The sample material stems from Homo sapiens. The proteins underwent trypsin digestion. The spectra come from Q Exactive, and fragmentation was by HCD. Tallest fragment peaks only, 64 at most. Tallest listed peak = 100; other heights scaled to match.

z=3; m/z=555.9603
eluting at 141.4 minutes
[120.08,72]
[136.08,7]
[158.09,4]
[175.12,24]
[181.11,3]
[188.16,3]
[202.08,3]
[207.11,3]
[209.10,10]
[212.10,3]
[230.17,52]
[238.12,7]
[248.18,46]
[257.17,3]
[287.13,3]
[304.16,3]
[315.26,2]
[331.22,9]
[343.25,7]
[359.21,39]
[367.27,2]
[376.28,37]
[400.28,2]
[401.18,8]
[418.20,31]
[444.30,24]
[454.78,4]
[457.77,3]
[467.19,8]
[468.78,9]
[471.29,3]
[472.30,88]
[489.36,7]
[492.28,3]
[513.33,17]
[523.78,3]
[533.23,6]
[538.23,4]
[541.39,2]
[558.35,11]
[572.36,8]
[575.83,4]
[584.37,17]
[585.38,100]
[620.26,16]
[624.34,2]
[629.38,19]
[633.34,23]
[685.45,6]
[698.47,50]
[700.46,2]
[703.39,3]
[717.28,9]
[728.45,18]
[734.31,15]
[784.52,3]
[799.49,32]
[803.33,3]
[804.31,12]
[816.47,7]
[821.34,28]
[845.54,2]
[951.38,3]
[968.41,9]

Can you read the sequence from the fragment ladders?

A neutral mass of 1664.859 Da follows from the precursor at m/z 555.9603 with charge 3+.

y-ion ladder, read starting at the C-terminus, from H2O plus a proton (19.018):
y1 175.12: +156.10 = R
y2 304.16: +129.04 = E
y3 418.20: +114.04 = N
y4 533.23: +115.03 = D
y5 620.26: +87.03 = S
y6 734.31: +114.05 = N
y7 821.34: +87.03 = S
y8 968.41: +147.07 = F
Last y -> MH+ (whole peptide): 697.46 = a gap, left open

The b series is read from the N-terminus and starts from a proton (1.007):
b1 359.21: +358.20 = E with the terminal +229.16
b2 472.30: +113.09 = L/I
b3 585.38: +113.08 = L/I
b4 698.47: +113.09 = L/I
b5 845.54: +147.07 = F

Peptide match (+229.16)-ELILFSNSDNER; calc. mass 1664.857 Da. The masses do not tell L from I, so that choice is not read from the ladders.

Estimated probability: 99%
Peak labels:
- Imm-F, 120.08
- y1-NH3, 158.09
- y1, 175.12
- internal SN, 202.08
- tag ion, 230.17
- y2-NH3, 287.13
- y2, 304.16
- a1, 331.22
- b1, 359.21
- y3-NH3, 401.18
- y3, 418.20
- a2, 444.30
- b2, 472.30
- y4, 533.23
- b3, 585.38
- y5, 620.26
- b4, 698.47
- y6-NH3, 717.28
- y6, 734.31
- y7-H2O, 803.33
- y7-NH3, 804.31
- y7, 821.34
- b5, 845.54
- y8-NH3, 951.38
- y8, 968.41